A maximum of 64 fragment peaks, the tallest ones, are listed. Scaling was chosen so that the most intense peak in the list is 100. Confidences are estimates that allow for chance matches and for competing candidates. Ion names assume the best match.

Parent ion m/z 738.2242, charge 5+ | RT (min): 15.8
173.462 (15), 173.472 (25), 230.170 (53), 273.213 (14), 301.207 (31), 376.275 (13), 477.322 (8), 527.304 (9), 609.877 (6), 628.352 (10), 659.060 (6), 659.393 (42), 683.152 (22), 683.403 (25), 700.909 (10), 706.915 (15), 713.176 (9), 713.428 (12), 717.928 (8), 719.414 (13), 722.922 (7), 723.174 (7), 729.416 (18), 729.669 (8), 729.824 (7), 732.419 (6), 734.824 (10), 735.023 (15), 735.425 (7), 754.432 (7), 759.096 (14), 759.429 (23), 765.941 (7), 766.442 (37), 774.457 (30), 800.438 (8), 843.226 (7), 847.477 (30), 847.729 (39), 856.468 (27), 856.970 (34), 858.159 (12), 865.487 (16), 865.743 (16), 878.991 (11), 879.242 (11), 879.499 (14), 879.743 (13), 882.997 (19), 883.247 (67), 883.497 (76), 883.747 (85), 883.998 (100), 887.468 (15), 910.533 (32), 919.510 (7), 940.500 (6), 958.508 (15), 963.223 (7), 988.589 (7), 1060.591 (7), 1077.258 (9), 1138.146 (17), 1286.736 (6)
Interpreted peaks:
376.275	y1
477.322	y2
774.457	y5
609.877	y7^2+
766.442	y10^2+
988.589	y12^2+
659.393	y12^3+
1138.146	y15^2+
759.096	y15^3+
910.533	y17^3+
963.223	y19^3+
301.207	b1
527.304	b3
628.352	b4
800.438	b6
887.468	b7
958.508	b8
706.915	b10^2+
856.468	b13^2+
719.414	b15^3+
940.500	b8-H2O
273.213	a1
734.824	precursor-NH3^5+
754.432	internal PK(tmt)PSD
230.170	intact tag
735.023	precursor-NH3^5+ isotope
759.429	y15^3+ isotope
856.970	b13^2+ isotope
Proposed sequence: (tmt)-APETTASAPK(tmt)PSDSK(tmt)PSESK(tmt)PAETK(tmt)
Estimated confidence: secure
Chemical formula: C147[13C]20H277N34[15N]5O52 | Theoretical neutral mass: 3686.0753 Da | Share of listed intensity explained: 41% | Cleavages seen: 13 of 24 | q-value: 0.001 | Protein: LsmAD domain-containing protein (CTHT_0015730, G0S224) | Protein positions: 410-434 | Measured neutral mass: 3686.085 Da | Residues the ladder does not order: P2-E3, T5-A6, P9-K10, P11-D13, S14-K15, P16-E18, S19-K20, P21-E23

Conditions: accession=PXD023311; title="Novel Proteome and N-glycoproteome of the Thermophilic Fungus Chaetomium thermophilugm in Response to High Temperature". Biological source: Thermochaetoides thermophila. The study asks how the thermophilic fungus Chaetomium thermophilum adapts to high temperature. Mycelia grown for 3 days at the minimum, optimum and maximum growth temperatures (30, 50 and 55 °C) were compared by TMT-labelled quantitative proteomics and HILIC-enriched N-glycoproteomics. Recorded for this sample: strain: CGMCC 3.17990; material: mycelium; medium: CCM medium; time: 3 days growth; temperature: 30, 50 and 55 °C mixed in one TMT set; fraction: 3. Protease for the digest: trypsin. Tandem mass spectra were obtained on Q Exactive Plus by means of HCD fragmentation.